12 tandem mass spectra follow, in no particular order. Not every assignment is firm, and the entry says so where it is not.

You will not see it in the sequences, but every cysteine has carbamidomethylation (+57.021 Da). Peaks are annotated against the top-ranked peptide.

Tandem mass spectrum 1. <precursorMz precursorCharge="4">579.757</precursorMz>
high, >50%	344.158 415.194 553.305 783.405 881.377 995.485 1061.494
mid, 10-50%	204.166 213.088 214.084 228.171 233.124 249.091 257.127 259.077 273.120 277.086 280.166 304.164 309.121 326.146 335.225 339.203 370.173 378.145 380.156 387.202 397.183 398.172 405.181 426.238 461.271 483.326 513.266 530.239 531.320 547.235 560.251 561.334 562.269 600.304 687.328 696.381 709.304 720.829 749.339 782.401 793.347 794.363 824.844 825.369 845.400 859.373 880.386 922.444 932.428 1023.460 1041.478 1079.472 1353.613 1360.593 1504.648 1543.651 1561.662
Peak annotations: 204.166 is b2, 339.203 is y3, 378.145 is int. S(ph)PI, 397.183 is int. K(+4)S(ph)P, 426.238 is y4, 483.326 is b5-H3PO4, 513.266 is y5, 600.304 is y6, 687.328 is y7, 709.304 is y15++, 794.363 is b8-H2O, 824.844 is y18++, 845.400 is y9, 859.373 is y19-H2O++, 932.428 is y10, 1079.472 is y11, 1353.613 is y15-CH4SO, 1360.593 is y14, 1504.648 is y16, 1543.651 is y17-H2O, 1561.662 is y17
What it could be:
1. AK(+4)S(ph)PISSGSGGSHM(ox)SGTSSSSGMK(+4) (strong)
2. AK(+4)SPIS(ph)SGSGGSHM(ox)SGTSSSSGMK(+4) (very weak)
Formula: C86H139[2H]8N28O40PS2 | Intensity explained: 27% | Backbone bonds with an ion: 14 of 23

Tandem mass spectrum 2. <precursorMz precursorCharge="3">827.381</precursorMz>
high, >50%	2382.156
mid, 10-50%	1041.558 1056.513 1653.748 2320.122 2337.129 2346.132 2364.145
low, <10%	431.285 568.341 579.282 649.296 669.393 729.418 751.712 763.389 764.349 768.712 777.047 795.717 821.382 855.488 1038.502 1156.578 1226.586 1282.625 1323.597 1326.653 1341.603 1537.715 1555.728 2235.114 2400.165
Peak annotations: 431.285 is y3, 568.341 is y4, 579.282 is b9++, 669.393 is y5, 764.349 is b13-H3PO4++, 821.382 is parent-H2O+++, 855.488 is y7, 1038.502 is b8-H2O, 1041.558 is y9, 1056.513 is b8, 1156.578 is y10, 1226.586 is b10-H3PO4, 1323.597 is y11, 1326.653 is y12-H3PO4, 1341.603 is b11-H3PO4
What it could be:
1. ER(+6)R(+6)EEQTDTS(ph)DGESVTHHIR(+6) (strong)
Formula: C76[13C]18H153N34O42P | Intensity explained: 20% | Backbone bonds with an ion: 8 of 19

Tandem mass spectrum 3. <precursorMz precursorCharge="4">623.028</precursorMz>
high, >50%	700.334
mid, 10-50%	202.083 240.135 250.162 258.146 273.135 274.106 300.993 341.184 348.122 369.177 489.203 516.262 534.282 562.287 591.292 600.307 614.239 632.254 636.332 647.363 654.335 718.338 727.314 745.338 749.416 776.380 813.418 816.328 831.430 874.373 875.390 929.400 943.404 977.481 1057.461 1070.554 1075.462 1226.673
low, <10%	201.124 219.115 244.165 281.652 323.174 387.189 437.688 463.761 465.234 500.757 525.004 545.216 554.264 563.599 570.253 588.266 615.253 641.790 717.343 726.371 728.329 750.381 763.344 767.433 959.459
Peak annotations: 201.124 is int. SL, 202.083 is int. SN, 240.135 is int. GSL-H2O, 250.162 is b2, 258.146 is int. GSL, 273.135 is y4-NH3++, 274.106 is int. EGS, 281.652 is y4++, 387.189 is int. GSLE, 437.688 is b8++, 465.234 is y3, 534.282 is b6-H3PO4, 545.216 is b5, 562.287 is y4, 614.239 is b6-H2O, 632.254 is b6, 647.363 is b7-H3PO4, 717.343 is a7, 718.338 is y6-H3PO4, 727.314 is b7-H2O, 745.338 is b7, 816.328 is y6, 831.430 is y7-H3PO4, 874.373 is b8, 929.400 is y7, 943.404 is b9-H2O, 977.481 is b10-H3PO4, 1057.461 is b10-H2O, 1075.462 is b10
What it could be:
1. R(+6)SS(ph)AGSLESNVEGSIISS(ph)PHM(ox)R(+6) (moderate)
2. R(+6)SS(ph)AGSLESNVEGSIIS(ph)SPHM(ox)R(+6) (very weak)
3. R(+6)S(ph)SAGSLESNVEGSIISS(ph)PHM(ox)R(+6) (very weak)

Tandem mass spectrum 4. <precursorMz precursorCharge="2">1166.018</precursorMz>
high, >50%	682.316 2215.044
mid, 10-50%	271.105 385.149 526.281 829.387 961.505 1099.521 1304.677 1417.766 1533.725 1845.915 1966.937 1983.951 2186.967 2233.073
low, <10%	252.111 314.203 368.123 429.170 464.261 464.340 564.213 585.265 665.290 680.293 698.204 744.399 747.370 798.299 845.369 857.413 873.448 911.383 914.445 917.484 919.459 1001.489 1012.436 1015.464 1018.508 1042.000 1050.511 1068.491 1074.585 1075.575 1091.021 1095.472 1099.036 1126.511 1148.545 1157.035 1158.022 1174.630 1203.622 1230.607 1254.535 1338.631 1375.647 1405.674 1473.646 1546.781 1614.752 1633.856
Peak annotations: 252.111 is int. NH, 271.105 is y2, 368.123 is y3-NH3, 385.149 is y3, 585.265 is y5, 665.290 is y6-NH3, 682.316 is y6, 698.204 is b7, 829.387 is y7, 914.445 is y16-H2O++, 961.505 is y8, 1001.489 is y18-H3PO4++, 1050.511 is b20-H3PO4++, 1074.585 is y9, 1099.521 is b20++, 1157.035 is parent-H2O++, 1203.622 is y10, 1304.677 is y11, 1417.766 is y12, 1546.781 is y13, 1633.856 is y14, 1845.915 is y16, 2186.967 is y19
What it could be:
1. SGSSS(ph)PDSEITELK(+4)FPSINHD (weak)
2. SGSS(ph)SPDSEITELK(+4)FPSINHD (very weak)
3. S(ph)GSSSPDSEITELK(+4)FPSINHD (very weak)

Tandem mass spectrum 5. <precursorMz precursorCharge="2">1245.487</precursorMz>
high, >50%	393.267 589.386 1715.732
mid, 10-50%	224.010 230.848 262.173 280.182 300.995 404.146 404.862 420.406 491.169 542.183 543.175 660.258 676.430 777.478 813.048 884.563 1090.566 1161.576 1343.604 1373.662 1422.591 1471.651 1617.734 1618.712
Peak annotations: 262.173 is y2-H2O, 280.182 is y2, 393.267 is y3, 404.146 is int. SSND, 491.169 is b5, 589.386 is y5, 660.258 is b7-NH3, 676.430 is y6, 777.478 is y7, 1090.566 is y10-H3PO4, 1161.576 is y11-H3PO4, 1422.591 is y12-H2O, 1471.651 is y13-H3PO4, 1715.732 is y15-H3PO4
What it could be:
1. SSSNDSVDEET(ph)AES(ph)DTSPVLEK(+4) (weak)
2. SSSNDS(ph)VDEETAES(ph)DTSPVLEK(+4) (very weak)

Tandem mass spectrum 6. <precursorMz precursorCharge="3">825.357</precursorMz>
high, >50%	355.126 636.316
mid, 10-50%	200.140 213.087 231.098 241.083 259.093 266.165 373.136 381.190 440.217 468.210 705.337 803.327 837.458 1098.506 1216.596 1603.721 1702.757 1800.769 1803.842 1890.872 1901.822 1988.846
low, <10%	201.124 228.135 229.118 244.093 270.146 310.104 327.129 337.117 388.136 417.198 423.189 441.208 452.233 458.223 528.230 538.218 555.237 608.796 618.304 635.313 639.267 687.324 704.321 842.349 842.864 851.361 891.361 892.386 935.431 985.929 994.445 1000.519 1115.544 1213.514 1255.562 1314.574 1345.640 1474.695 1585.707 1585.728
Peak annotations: 200.140 is int. NL-CO, 201.124 is int. LS, 228.135 is int. NL, 229.118 is int. VE, 231.098 is a2, 241.083 is b2-H2O, 244.093 is int. EN, 259.093 is b2, 266.165 is y2, 355.126 is b3-H2O, 373.136 is b3, 381.190 is y3, 388.136 is int. EEE, 417.198 is int. STVE, 452.233 is y4, 468.210 is b4-H2O, 555.237 is b5-H2O, 608.796 is y11-H3PO4++, 618.304 is y6-H2O, 636.316 is y6, 705.337 is y7-H3PO4, 803.327 is y7, 837.458 is y8-H3PO4, 842.349 is y14-H2O++, 851.361 is y14++, 892.386 is y15-NH3++, 935.431 is y8, 985.929 is y17-H2O++, 1000.519 is y9-H3PO4, 1098.506 is y9, 1115.544 is y10-H3PO4, 1213.514 is y10, 1216.596 is y11-H3PO4, 1314.574 is y11, 1345.640 is y12-H3PO4, 1474.695 is y13-H3PO4, 1603.721 is y14-H3PO4, 1800.769 is y15, 1803.842 is y16-H3PO4, 1890.872 is y17-H3PO4, 1901.822 is y16, 1988.846 is y17
What it could be:
1. EENLSTVEEETDYK(+4)S(ph)PSADDK(+4) (very strong)
Formula: C98H145[2H]8N24O48P | Intensity explained: 83% | Backbone bonds with an ion: 15 of 20

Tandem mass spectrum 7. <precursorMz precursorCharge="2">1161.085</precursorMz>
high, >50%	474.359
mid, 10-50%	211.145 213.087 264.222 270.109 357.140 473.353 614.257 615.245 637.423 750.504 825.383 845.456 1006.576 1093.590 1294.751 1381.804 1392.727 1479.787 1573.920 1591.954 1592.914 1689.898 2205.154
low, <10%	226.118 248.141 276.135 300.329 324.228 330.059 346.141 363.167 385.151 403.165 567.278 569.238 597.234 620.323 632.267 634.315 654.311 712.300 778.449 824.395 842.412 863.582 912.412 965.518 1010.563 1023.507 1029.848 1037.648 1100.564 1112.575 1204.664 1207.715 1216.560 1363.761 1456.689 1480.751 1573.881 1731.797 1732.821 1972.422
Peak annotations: 211.145 is int. PL, 213.087 is int. PD, 248.141 is a2, 264.222 is y2, 270.109 is int. GPD, 276.135 is b2, 324.228 is int. PLI, 346.141 is b3-NH3, 357.140 is int. SGPD, 363.167 is b3, 403.165 is b4-NH3, 474.359 is y4, 614.257 is b6-H2O, 615.245 is b6-NH3, 632.267 is b6, 637.423 is y5, 712.300 is b7-NH3, 750.504 is y6, 824.395 is b8-H2O, 825.383 is b8-NH3, 842.412 is b8, 845.456 is y15++, 863.582 is y7, 912.412 is b9-NH3, 1023.507 is y19++, 1037.648 is y9, 1204.664 is y10, 1207.715 is y11-H3PO4, 1294.751 is y12-H3PO4, 1381.804 is y13-H3PO4, 1392.727 is y12, 1479.787 is y13, 1689.898 is y15
What it could be:
1. QFSGPDPLSSTS(ph)SSLLYPLIK(+4) (moderate)
2. QFSGPDPLSST(ph)SSSLLYPLIK(+4) (very weak)
3. QFSGPDPLSSTSS(ph)SLLYPLIK(+4) (very weak)
4. QFSGPDPLSSTSSS(ph)LLYPLIK(+4) (very weak)

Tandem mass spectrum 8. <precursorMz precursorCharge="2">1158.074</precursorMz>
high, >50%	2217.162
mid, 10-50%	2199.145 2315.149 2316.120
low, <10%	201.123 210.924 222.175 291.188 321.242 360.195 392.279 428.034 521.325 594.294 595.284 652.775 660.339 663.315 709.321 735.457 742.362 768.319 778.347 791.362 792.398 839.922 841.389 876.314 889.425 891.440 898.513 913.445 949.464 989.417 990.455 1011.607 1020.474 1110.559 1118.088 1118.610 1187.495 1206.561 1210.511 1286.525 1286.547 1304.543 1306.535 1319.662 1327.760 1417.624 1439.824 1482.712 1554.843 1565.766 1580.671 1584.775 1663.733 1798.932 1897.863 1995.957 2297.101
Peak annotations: 222.175 is y2, 291.188 is b2, 321.242 is y3, 392.279 is y4, 521.325 is y5, 594.294 is b5, 652.775 is b11++, 660.339 is b12-H3PO4++, 663.315 is b6-H3PO4, 709.321 is b12++, 735.457 is y7, 778.347 is b7-H3PO4, 792.398 is b14-H3PO4++, 841.389 is b14++, 876.314 is b7, 891.440 is b8-H3PO4, 898.513 is y8, 913.445 is b16-H3PO4++, 989.417 is b8, 1011.607 is y9, 1020.474 is b9-H3PO4, 1206.561 is b11-H3PO4, 1286.525 is b11-H2O, 1304.543 is b11, 1319.662 is b12-H3PO4, 1417.624 is b12, 1439.824 is y13, 1482.712 is b13-H3PO4, 1554.843 is y14, 1580.671 is b13, 1663.733 is b14-H2O, 1995.957 is b18-H3PO4, 2315.149 is parent
What it could be:
1. R(+6)QSSES(ph)DIESVIYTIEAVAK(+4) (strong)
Formula: C89[13C]6H154[2H]4N25O39P | Intensity explained: 42% | Backbone bonds with an ion: 13 of 19

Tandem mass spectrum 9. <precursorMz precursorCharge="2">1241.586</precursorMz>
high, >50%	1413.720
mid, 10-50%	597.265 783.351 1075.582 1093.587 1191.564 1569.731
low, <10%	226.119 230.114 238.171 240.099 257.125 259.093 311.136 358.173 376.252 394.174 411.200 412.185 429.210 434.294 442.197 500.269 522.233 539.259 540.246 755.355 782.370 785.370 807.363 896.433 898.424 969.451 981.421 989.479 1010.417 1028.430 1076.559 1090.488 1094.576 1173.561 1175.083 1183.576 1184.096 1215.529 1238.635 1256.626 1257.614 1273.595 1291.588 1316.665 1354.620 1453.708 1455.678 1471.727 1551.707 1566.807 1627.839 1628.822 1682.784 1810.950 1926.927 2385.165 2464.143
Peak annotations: 230.114 is int. TQ, 238.171 is y2, 240.099 is b2-NH3, 257.125 is b2, 311.136 is b3-NH3, 358.173 is int. ATQG, 411.200 is b4-H2O, 412.185 is b4-NH3, 429.210 is b4, 434.294 is y4-H3PO4, 539.259 is b5-H2O, 540.246 is b5-NH3, 597.265 is b6-NH3, 782.370 is b7-H2O, 783.351 is b7-NH3, 785.370 is y14++, 807.363 is y7, 896.433 is b8-NH3, 981.421 is y9, 1093.587 is y11-H3PO4, 1173.561 is y11-H2O, 1191.564 is y11, 1256.626 is y12-H3PO4, 1273.595 is b11-H2O, 1291.588 is b11, 1354.620 is y12, 1455.678 is y13, 1471.727 is y14-H3PO4, 1551.707 is y14-H2O, 1569.731 is y14, 1682.784 is y15
What it could be:
1. QQATQGWINTYPLSSGMST(ph)ISK(+4) (weak)
2. QQATQGWINTYPLSSGMS(ph)TISK(+4) (weak)
3. QQATQGWINTYPLSSGMSTIS(ph)K(+4) (very weak)

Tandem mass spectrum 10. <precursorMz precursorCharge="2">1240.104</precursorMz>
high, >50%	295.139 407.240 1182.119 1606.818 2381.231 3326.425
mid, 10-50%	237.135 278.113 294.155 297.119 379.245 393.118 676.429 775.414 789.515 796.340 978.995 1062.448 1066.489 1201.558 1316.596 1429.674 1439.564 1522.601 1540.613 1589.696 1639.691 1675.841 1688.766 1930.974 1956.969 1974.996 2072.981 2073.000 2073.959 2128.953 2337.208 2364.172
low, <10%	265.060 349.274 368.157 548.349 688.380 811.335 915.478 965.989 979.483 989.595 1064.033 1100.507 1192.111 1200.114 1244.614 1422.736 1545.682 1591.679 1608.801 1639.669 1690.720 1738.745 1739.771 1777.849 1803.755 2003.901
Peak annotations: 237.135 is b2, 294.155 is b3, 349.274 is y3, 379.245 is a4, 407.240 is b4, 676.429 is y6, 688.380 is b7-H2O, 775.414 is b8-H3PO4, 789.515 is y7, 989.595 is y9, 1422.736 is y13, 1606.818 is y15, 1675.841 is y16-H3PO4, 1690.720 is b16, 1803.755 is b17, 1974.996 is y19-H3PO4, 2072.981 is y19
What it could be:
1. VHGLPTTS(ph)PSGMNMAELAQQVVK(+4) (moderate)
2. VHGLPTT(ph)SPSGMNMAELAQQVVK(+4) (very weak)

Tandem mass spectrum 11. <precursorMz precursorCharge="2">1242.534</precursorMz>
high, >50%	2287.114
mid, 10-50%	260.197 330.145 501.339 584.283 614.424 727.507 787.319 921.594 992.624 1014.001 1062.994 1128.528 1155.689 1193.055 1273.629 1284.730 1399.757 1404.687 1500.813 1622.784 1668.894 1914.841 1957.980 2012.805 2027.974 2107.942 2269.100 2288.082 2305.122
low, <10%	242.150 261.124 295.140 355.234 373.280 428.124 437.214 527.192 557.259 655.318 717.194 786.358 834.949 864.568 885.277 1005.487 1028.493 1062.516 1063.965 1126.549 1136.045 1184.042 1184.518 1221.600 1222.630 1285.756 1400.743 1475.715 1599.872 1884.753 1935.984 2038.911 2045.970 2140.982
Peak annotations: 242.150 is int. IQ, 260.197 is y2, 261.124 is b2, 330.145 is b3-H3PO4, 355.234 is int. LIQ, 373.280 is y3, 428.124 is b3, 501.339 is y4, 614.424 is y5, 717.194 is b5, 727.507 is y6, 834.949 is y15-H3PO4++, 864.568 is y7, 885.277 is b7-H3PO4, 921.594 is y8, 992.624 is y9, 1062.994 is y18-H3PO4++, 1155.689 is y10, 1193.055 is parent-H3PO4++, 1284.730 is y11, 1399.757 is y12, 1500.813 is y13, 1599.872 is y14, 1668.894 is y15-H3PO4, 1884.753 is b16-H3PO4, 1957.980 is y17-H3PO4, 2012.805 is b17-H3PO4, 2038.911 is y17-NH3
What it could be:
1. YPS(ph)CES(ph)VTDEYAGHLIQILK isolated at M+1 (very strong)
Formula: C103H161N25O40P2S | Intensity explained: 44% | Backbone bonds with an ion: 16 of 19

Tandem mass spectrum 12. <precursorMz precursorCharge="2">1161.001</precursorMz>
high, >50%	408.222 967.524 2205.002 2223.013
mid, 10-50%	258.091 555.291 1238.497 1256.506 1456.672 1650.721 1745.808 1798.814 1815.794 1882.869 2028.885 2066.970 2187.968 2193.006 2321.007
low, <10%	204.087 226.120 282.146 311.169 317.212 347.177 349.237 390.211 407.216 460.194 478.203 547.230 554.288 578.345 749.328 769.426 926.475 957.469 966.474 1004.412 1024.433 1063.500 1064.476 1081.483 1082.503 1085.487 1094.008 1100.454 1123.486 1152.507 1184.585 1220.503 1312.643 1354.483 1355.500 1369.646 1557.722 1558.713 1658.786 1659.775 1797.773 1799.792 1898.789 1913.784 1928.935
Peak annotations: 311.169 is y2, 390.211 is y3-H2O, 408.222 is y3, 478.203 is b5-H3PO4, 555.291 is y4, 769.426 is y6, 967.524 is y8, 1256.506 is b13-H3PO4, 1312.643 is y11, 1354.483 is b13, 1658.786 is y15, 1659.775 is y15 13C, 1745.808 is y16, 1815.794 is b18-H3PO4, 1882.869 is y17, 1913.784 is b18, 2066.970 is y19, 2321.007 is parent
What it could be:
1. S(ph)SPSHSTTSGETDPTTIFPCK(+4) (strong)
Formula: C93H142[2H]4N25O40PS | Intensity explained: 41% | Backbone bonds with an ion: 10 of 20

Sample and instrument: This one is from Homo sapiens. Cleaved with trypsin. MS used: Q Exactive HF-X. Multiply charged fragments may be listed at their singly charged m/z, since the data were charge-deconvoluted.